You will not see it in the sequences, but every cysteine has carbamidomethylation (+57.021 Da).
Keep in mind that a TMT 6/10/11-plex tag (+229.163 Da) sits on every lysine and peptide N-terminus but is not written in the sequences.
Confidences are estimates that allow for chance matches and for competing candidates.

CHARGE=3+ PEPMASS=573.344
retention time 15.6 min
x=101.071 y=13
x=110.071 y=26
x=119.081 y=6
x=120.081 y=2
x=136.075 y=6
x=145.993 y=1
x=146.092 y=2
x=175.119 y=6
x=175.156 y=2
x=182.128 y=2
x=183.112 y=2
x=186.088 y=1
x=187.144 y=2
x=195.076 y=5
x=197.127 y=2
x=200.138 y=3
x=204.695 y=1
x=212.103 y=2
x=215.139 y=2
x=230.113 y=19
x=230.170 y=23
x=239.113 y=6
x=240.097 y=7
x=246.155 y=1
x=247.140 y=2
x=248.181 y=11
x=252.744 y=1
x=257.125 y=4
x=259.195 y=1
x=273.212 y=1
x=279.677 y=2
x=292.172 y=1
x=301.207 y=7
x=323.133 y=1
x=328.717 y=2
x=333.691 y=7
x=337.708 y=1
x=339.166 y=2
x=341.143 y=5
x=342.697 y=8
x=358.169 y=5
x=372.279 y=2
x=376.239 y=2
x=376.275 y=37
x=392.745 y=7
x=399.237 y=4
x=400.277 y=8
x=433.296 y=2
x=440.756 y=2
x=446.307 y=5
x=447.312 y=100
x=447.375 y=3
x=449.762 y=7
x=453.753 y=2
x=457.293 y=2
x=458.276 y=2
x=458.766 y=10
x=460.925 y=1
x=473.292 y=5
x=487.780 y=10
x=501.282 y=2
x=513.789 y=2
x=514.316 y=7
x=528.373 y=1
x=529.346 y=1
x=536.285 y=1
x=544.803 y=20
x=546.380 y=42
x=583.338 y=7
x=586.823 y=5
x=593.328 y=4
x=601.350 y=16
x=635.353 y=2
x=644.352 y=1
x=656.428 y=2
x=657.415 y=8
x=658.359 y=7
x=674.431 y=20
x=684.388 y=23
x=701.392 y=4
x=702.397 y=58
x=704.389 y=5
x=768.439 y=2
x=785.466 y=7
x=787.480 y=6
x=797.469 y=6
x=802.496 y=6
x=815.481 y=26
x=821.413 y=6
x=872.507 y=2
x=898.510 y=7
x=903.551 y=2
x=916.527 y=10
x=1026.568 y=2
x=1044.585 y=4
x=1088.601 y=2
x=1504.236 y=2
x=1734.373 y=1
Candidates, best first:
1) AVGGSTITQQVAK (99%)
Matched intensity: 66% | Bond coverage: 12 of 12 | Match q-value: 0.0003 | Neutral mass: 1717.010 Da
Fragment assignments: 101.071: imm Q | 187.144: TI-CO internal | 197.127: TI-H2O internal | 212.103: TQ-H2O internal | 215.139: TI internal | 230.113: TQ internal | 230.170: whole tag | 257.125: QQ internal | 273.212: a1 | 301.207: b1 | 358.169: TQQ internal | 372.279: a2 | 376.275: y1 | 400.277: b2 | 447.312: y2 | 457.293: b3 | 514.316: b4 | 528.373: y3-H2O | 546.380: y3 | 583.338: b5-H2O | 601.350: b5 | 656.428: y4-H2O | 657.415: y4-NH3 | 674.431: y4 | 684.388: b6-H2O | 702.397: b6 | 785.466: y5-NH3 | 787.480: a7 | 797.469: b7-H2O | 802.496: y5 | 815.481: b7 | 898.510: b8-H2O | 903.551: y6 | 916.527: b8 | 1026.568: b9-H2O | 1044.585: b9

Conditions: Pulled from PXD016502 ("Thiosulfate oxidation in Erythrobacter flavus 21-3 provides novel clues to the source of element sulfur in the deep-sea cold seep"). The sample comes from Qipengyuania flava. The sample: strain: 21-3; genome: CP032228; material: cells; genotype: wild type; medium: 2216E marine broth in artificial seawater. Peptides were generated by digestion with trypsin. Acquisition: HCD on Q Exactive Plus.